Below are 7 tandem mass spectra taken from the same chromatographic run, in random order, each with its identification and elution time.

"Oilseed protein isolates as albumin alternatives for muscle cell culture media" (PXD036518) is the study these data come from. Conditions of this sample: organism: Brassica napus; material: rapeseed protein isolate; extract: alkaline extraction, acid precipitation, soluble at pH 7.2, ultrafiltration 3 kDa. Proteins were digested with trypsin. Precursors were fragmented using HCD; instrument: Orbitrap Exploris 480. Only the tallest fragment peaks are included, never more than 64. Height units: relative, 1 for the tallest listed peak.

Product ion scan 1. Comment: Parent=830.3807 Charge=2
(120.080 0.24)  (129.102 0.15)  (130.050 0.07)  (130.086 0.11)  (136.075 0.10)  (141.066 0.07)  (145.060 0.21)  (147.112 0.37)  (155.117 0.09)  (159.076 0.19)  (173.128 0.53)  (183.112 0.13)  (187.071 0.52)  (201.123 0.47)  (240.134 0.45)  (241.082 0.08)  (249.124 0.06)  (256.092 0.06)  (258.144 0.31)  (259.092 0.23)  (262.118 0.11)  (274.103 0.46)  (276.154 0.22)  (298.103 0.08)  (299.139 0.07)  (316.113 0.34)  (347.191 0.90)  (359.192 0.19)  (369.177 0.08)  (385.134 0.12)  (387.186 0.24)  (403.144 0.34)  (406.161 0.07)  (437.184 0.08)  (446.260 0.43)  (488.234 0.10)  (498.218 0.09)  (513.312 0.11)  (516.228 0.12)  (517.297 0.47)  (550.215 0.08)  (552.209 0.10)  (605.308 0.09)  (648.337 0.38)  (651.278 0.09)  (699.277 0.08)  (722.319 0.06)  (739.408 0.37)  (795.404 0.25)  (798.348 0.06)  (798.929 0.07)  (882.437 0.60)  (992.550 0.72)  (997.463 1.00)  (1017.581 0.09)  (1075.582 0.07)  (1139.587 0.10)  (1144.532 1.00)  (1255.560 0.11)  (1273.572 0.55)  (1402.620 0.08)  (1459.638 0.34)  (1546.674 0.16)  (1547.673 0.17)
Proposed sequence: LSGEEFDSFMAVAEK
Confidence in the match: 99%
Fragment annotation:
120.080 imm. F
129.102 y1-H2O
130.086 y1-NH3
145.060 int(SG)
147.112 y1
159.076 int(GE-CO)
173.128 a2
183.112 b2-H2O
187.071 int(GE)
201.123 b2
240.134 b3-H2O
241.082 int(EE-H2O)
256.092 int(SGE-H2O)
258.144 b3
259.092 int(EE)
274.103 int(SGE)
276.154 y2
298.103 int(GEE-H2O)
316.113 int(GEE)
347.191 y3
359.192 a4
369.177 b4-H2O
387.186 b4
403.144 int(SGEE)
406.161 int(EEF)
437.184 int(SFMA)
446.260 y4
488.234 a5
498.218 b5-H2O
516.228 b5
517.297 y5
648.337 y6
795.404 y7
882.437 y8
997.463 y9
1144.532 y10
1255.560 y11-H2O
1273.572 y11
1402.620 y12
1459.638 y13
1546.674 y14
1547.673 y14 isotope
Probably mixed in: GGFLFM[Oxidation]PGVPEPIQR, charge 2, m/z 830.93; its peaks: b3 262.118, y4 513.312, y6 739.408, y9 992.550, y10 1139.587
Retention time: 57.1 min

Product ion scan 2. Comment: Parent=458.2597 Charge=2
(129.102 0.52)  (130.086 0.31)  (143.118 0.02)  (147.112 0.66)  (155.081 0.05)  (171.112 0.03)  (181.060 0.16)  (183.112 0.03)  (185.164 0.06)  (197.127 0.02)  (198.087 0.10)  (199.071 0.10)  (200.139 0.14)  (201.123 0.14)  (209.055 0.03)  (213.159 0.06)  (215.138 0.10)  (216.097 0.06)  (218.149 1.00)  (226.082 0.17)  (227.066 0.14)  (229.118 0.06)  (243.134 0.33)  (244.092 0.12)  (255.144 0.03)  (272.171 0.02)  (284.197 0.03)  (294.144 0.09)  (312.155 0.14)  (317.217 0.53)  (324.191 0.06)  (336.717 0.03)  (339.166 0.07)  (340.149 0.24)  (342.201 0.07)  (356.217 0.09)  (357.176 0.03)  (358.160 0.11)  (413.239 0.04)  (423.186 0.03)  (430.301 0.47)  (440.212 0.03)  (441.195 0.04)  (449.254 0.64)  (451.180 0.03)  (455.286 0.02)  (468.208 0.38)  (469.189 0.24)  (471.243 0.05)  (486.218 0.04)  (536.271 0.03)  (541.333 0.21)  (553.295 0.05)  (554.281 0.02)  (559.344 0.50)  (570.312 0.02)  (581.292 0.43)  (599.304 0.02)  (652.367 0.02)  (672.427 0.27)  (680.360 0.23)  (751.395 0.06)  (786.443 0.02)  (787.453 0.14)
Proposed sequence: QDLEIVAK
Confidence in the match: 99%
Fragment annotation:
129.102 y1-H2O
130.086 y1-NH3
143.118 int(VA-CO)
147.112 y1
171.112 int(VA)
185.164 int(IV-CO)
200.139 y2-H2O
201.123 y2-NH3
213.159 int(IV)
215.138 int(LE-CO)
216.097 a2
218.149 y2
226.082 b2-H2O
227.066 b2-NH3
229.118 int(DL)
243.134 int(LE)
244.092 b2
284.197 int(IVA)
317.217 y3
324.191 int(EIV-H2O)
336.717 y6 2+
339.166 b3-H2O
340.149 b3-NH3
342.201 int(EIV)
356.217 int(LEI)
357.176 b3
358.160 int(DLE)
413.239 int(EIVA)
430.301 y4
449.254 prec-H2O 2+
455.286 int(LEIV)
468.208 b4-H2O
469.189 b4-NH3
471.243 int(DLEI)
486.218 b4
541.333 y5-H2O
559.344 y5
581.292 b5-H2O
599.304 b5
672.427 y6
680.360 b6-H2O
751.395 b7-H2O
787.453 y7
Retention time: 39.1 min

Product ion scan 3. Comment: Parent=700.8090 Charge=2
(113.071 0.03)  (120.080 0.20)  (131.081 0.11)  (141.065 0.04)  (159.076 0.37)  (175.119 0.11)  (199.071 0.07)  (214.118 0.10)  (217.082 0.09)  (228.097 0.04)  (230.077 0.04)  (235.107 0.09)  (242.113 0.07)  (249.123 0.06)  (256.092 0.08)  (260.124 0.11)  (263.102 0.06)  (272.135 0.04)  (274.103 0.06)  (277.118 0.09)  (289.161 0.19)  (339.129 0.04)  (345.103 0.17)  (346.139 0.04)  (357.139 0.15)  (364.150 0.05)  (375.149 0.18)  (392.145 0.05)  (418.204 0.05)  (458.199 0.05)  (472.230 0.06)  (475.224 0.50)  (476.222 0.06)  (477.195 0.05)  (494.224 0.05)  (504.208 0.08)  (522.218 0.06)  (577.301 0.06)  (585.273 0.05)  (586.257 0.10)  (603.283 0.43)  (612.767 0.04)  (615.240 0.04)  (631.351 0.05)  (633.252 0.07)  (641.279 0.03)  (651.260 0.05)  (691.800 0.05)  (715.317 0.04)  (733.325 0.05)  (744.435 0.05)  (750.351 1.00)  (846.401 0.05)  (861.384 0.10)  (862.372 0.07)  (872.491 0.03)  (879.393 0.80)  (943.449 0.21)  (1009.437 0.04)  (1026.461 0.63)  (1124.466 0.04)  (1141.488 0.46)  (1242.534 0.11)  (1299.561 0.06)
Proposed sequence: TGTDFEFQGENR
Confidence in the match: 99%
Fragment annotation:
120.080 imm. F
131.081 a2
141.065 b2-H2O
159.076 b2
175.119 y1
199.071 int(TD-H2O)
217.082 int(TD)
235.107 int(DF-CO)
242.113 b3-H2O
249.123 int(FE-CO)
256.092 int(GTD-H2O)
260.124 b3
263.102 int(DF)
272.135 y2-NH3
274.103 int(GTD)
277.118 int(FE)
289.161 y2
346.139 int(TDF-H2O)
357.139 b4-H2O
364.150 int(TDF)
375.149 b4
392.145 int(DFE)
418.204 y3
458.199 y4-NH3
475.224 y4
494.224 a5
504.208 b5-H2O
522.218 b5
585.273 y5-H2O
586.257 y5-NH3
603.283 y5
612.767 y10-H2O 2+
633.252 b6-H2O
641.279 y11-H2O 2+
651.260 b6
691.800 prec-H2O 2+
733.325 y6-NH3
750.351 y6
861.384 y7-H2O
862.372 y7-NH3
879.393 y7
1009.437 y8-NH3
1026.461 y8
1124.466 y9-NH3
1141.488 y9
1242.534 y10
1299.561 y11
Probably mixed in: DGGDIPPGDPTTMK, charge 2, m/z 700.82; its peaks: b3 230.077, b4 345.103, y5 577.301, y8 846.401, y9 943.449
Retention time: 41.0 min

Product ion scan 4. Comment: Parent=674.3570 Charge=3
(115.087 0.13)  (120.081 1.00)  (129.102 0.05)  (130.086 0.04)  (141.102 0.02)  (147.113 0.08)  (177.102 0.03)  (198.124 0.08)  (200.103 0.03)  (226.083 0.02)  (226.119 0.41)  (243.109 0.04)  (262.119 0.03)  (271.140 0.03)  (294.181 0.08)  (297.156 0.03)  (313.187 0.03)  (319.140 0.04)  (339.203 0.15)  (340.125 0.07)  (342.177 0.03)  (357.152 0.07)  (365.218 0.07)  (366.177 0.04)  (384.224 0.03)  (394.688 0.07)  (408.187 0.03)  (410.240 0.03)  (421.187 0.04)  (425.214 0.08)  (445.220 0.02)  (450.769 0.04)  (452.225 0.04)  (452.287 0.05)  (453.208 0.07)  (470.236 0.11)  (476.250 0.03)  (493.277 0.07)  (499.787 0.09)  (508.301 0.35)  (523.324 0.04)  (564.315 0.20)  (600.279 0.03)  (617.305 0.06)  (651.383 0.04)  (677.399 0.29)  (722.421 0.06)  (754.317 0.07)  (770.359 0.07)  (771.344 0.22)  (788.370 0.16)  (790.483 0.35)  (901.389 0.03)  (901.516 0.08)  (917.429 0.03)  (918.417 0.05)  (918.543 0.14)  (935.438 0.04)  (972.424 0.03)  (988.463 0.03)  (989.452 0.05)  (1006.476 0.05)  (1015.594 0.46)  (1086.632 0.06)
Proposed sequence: QNNIFNGFAPQILAQAFK
Confidence in the match: 99%
Fragment annotation:
120.081 imm. F
129.102 y1-H2O
130.086 y1-NH3
147.113 y1
198.124 int(PQ-CO)
200.103 int(AQ)
226.083 b2-NH3
226.119 int(PQ)
243.109 b2
262.119 int(FN)
271.140 int(AQA)
294.181 y2
297.156 int(APQ)
313.187 int(LAQ)
319.140 int(FNG)
339.203 y6 2+
340.125 b3-NH3
342.177 int(NNI)
357.152 b3
365.218 y3
384.224 int(LAQA)
410.240 int(APQI)
452.225 b4-H2O
452.287 int(PQIL)
453.208 b4-NH3
470.236 b4
476.250 y4-NH3
493.277 y4
499.787 y9-NH3 2+
508.301 y9 2+
523.324 int(PQILA)
564.315 y5
600.279 b5-NH3
617.305 b5
651.383 int(PQILAQ)
677.399 y6
770.359 b7-H2O
771.344 b7-NH3
788.370 b7
790.483 y7
901.516 y8-NH3
917.429 b8-H2O
918.417 b8-NH3
918.543 y8
935.438 b8
988.463 b9-H2O
989.452 b9-NH3
1006.476 b9
1015.594 y9
1086.632 y10
Retention time: 66.5 min

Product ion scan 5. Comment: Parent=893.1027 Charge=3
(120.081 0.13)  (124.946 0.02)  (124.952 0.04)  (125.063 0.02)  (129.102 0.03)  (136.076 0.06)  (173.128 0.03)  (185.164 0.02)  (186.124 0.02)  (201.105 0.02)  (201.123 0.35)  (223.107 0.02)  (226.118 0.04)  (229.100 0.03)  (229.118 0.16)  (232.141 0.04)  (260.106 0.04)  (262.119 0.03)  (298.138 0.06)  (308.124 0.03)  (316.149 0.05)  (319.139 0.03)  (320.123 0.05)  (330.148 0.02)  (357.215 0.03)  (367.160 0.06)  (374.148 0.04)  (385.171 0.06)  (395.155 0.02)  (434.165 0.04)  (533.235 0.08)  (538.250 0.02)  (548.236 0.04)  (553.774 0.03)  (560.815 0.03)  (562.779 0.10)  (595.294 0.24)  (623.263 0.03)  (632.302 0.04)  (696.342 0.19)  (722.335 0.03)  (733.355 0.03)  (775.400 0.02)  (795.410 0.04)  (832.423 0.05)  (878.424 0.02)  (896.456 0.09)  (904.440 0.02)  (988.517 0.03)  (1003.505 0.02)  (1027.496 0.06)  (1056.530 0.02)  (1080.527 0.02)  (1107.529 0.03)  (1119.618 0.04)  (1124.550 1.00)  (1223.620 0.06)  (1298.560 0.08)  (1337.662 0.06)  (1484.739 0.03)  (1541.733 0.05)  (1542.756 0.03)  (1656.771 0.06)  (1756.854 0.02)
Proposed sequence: DLSSYGVSLVDGFNVPMTVTPHEGR
Confidence in the match: 99%
Fragment annotation:
120.081 imm. F
136.076 imm. Y
201.105 int(PM-CO)
201.123 a2
229.100 int(PM)
229.118 b2
232.141 y2
262.119 int(FN)
298.138 b3-H2O
308.124 int(SYG)
316.149 b3
319.139 int(GFN)
320.123 int(DGF)
330.148 int(PMT)
357.215 int(GVSL)
385.171 b4-H2O
395.155 int(SSYG)
434.165 int(DGFN)
548.236 b5-H2O
553.774 y10-H2O 2+
562.779 y10 2+
595.294 y5
623.263 b6
696.342 y6
722.335 b7
795.410 y7
878.424 y16 2+
896.456 y8
904.440 b9-H2O
1003.505 b10-H2O
1027.496 y9
1056.530 y20 2+
1107.529 y10-NH3
1124.550 y10
1223.620 y11
1337.662 y12
1484.739 y13
1656.771 y15
Retention time: 64.0 min

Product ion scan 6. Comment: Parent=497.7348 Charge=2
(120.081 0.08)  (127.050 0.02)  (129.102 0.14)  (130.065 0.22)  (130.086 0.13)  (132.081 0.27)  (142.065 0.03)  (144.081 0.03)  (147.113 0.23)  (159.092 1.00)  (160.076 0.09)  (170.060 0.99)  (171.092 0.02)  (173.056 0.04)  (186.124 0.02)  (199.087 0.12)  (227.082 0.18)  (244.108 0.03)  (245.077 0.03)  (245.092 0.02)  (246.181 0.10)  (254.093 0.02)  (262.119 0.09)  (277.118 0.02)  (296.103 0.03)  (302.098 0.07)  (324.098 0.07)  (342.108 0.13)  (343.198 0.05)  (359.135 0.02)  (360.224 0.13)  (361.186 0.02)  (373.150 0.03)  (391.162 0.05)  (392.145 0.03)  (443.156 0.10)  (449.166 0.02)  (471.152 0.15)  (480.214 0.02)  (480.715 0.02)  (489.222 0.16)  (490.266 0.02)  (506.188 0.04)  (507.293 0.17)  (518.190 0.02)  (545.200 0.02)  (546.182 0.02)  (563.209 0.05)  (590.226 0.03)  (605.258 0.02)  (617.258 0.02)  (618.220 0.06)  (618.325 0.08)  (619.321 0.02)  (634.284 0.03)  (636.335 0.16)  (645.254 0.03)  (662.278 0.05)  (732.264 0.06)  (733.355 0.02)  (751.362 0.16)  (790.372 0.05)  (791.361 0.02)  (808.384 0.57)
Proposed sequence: WGDEFNVK
Confidence in the match: 99%
Fragment annotation:
120.081 imm. F
129.102 y1-H2O
130.086 y1-NH3
147.113 y1
159.092 imm. W
173.056 int(GD)
244.108 b2
245.077 int(DE)
246.181 y2
262.119 int(FN)
277.118 int(EF)
302.098 int(GDE)
343.198 y3-NH3
359.135 b3
360.224 y3
361.186 int(FNV)
373.150 int(EFN-H2O)
391.162 int(EFN)
392.145 int(DEF)
449.166 int(GDEF)
489.222 prec-NH3 2+
490.266 y4-NH3
506.188 int(DEFN)
507.293 y4
618.325 y5-H2O
636.335 y5
732.264 b6-NH3
733.355 y6-H2O
751.362 y6
790.372 y7-H2O
791.361 y7-NH3
808.384 y7
Retention time: 43.4 min

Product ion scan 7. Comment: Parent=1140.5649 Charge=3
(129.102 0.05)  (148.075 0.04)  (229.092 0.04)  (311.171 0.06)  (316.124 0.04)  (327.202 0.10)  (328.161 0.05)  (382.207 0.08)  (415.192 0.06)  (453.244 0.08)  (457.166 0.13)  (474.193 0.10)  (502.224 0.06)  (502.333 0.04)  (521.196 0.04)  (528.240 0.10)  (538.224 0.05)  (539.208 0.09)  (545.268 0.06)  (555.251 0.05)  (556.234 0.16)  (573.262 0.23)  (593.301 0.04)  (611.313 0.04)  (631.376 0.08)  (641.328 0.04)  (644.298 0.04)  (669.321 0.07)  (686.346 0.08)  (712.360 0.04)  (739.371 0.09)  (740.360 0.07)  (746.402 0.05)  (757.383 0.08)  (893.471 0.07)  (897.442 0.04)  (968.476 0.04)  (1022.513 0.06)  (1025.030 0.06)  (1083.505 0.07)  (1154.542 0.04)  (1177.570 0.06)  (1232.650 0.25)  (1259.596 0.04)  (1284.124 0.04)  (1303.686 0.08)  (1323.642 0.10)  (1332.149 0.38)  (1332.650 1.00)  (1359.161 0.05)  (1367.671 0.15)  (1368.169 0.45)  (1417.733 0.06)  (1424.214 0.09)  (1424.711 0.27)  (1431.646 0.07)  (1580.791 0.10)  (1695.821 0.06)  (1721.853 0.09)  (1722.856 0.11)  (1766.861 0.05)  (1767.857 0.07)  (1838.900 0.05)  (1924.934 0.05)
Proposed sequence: ASSNNVIAPGGVAASAQSAADYNAPIEFDENKIK
Confidence in the match: 98%
Fragment annotation:
129.102 y1-H2O
229.092 int(NN)
311.171 int(PGGV)
316.124 int(SNN)
327.202 int(NVI)
328.161 int(NNV)
382.207 int(PGGVA)
415.192 int(SNNV)
453.244 int(PGGVAA)
457.166 b5-NH3
474.193 b5
502.333 y4
545.268 a6
555.251 b6-H2O
556.234 b6-NH3
573.262 b6
631.376 y5
669.321 b7-NH3
686.346 b7
739.371 b8-H2O
740.360 b8-NH3
746.402 y6
757.383 b8
893.471 y7
968.476 b11
1022.513 y8
1232.650 y10
1303.686 y11
1323.642 y26-NH3 2+
1332.149 y26 2+
1332.650 y26 2+ isotope
1359.161 y27-NH3 2+
1417.733 y12
1424.214 y28 2+
1424.711 y28 2+ isotope
1580.791 y13
1695.821 y14
1766.861 y15
1767.857 y15 isotope
1924.934 y17
Retention time: 51.4 min